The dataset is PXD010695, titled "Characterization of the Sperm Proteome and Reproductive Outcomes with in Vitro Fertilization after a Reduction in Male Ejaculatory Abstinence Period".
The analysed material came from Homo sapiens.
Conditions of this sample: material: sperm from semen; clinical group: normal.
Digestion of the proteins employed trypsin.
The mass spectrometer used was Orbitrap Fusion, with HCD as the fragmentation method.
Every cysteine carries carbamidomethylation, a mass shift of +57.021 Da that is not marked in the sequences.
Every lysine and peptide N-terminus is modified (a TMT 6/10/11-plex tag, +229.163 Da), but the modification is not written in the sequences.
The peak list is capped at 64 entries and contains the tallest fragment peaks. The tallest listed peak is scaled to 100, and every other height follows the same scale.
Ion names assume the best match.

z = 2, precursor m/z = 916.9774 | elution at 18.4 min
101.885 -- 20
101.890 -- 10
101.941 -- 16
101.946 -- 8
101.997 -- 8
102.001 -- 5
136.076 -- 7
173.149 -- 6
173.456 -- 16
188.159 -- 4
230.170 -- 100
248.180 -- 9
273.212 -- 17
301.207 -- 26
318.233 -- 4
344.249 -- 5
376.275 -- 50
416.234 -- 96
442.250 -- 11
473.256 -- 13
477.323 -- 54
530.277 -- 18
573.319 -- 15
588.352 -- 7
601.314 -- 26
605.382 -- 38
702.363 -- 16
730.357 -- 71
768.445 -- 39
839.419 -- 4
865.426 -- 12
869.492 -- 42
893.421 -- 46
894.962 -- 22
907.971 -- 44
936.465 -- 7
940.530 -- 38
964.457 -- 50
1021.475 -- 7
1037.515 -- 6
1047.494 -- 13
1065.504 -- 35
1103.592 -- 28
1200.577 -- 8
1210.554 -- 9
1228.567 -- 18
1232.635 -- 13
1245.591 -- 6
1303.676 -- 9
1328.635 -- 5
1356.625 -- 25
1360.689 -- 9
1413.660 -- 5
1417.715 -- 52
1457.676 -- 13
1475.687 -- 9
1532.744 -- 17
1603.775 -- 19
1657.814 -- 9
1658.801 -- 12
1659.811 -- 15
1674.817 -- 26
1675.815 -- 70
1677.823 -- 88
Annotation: {"y1 +K": 376.275, "y2 +T": 477.323, "y3 +Q": 605.382, "y4 +Y": 768.445, "y5 +T": 869.492, "y6 +A": 940.530, "y7 +Y": 1103.592, "y8 +E": 1232.635, "y9 +A": 1303.676, "y10 +G": 1360.689, "y11 +G": 1417.715, "y12 +D": 1532.744, "b1 +A": 301.207, "b2 +D": 416.234, "b3 +G": 473.256, "b4 +G": 530.277, "b5 +A": 601.314, "b6 +E": 730.357, "b7 +Y": 893.421, "b8 +A": 964.457, "b9 +T": 1065.504, "b10 +Y": 1228.567, "b11 +Q": 1356.625, "b12 +T": 1457.676, "y3-NH3": 588.352, "b9-H2O": 1047.494, "b10-H2O": 1210.554, "a1": 273.212, "a5": 573.319, "a6": 702.363, "a7": 865.426, "a8": 936.465, "a9": 1037.515, "a10": 1200.577, "a11": 1328.635, "prec-H2O^2": 907.971, "imm(Y)": 136.076, "whole tag": 230.170}
Candidate sequences:
#1 ADGGAEYATYQTK (near certain)
Mods: only the fixed ones
Intensity explained: 73%
Bond coverage: 12 of 12
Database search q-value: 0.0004
Measured neutral mass: 1831.940 Da